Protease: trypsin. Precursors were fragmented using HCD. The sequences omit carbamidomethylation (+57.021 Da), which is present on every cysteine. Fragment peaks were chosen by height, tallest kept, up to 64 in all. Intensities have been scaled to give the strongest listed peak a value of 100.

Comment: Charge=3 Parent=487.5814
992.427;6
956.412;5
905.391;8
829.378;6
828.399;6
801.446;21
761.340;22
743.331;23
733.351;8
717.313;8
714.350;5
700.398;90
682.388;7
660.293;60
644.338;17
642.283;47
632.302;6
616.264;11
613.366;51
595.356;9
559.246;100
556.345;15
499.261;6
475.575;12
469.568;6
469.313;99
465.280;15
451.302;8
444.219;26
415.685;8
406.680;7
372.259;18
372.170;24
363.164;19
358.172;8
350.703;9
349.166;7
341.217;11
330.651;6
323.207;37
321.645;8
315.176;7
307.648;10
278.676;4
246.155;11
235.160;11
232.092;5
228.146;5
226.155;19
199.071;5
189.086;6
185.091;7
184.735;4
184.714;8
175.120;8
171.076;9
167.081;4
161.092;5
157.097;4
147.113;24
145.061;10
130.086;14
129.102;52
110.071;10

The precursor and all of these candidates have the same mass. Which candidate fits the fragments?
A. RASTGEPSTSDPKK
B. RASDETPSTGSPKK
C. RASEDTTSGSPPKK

C; RASEDTTSGSPPKK. Totals of matched b and y ions: 5 for A, 8 for B and 19 for C.

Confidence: very high, 99%
Assignments: 147.11 y(1), 372.26 y(3), 469.31 y(4), 235.16 y(4)^2+, 556.35 y(5), 278.68 y(5)^2+, 613.37 y(6), 700.40 y(7), 350.70 y(7)^2+, 801.45 y(8), 228.15 b(2), 315.18 b(3), 444.22 b(4), 559.25 b(5), 660.29 b(6), 330.65 b(6)^2+, 761.34 b(7), 905.39 b(9), 992.43 b(10), 129.10 y(1)-18, 130.09 y(1)-17, 451.30 y(4)-18, 595.36 y(6)-18, 682.39 y(7)-18, 642.28 b(6)-18, 321.65 b(6)-18^2+, 743.33 b(7)-18, 372.17 b(7)-18^2+, 415.69 b(8)-18^2+, 632.30 a(6), 733.35 a(7), 145.06 int SG, 157.10 int SP-28, 161.09 int TS-28, 167.08 int SP-18, 171.08 int TS-18, 185.09 int SP, 189.09 int TS, 226.16 int PK, 232.09 int SGS, 323.21 int PPK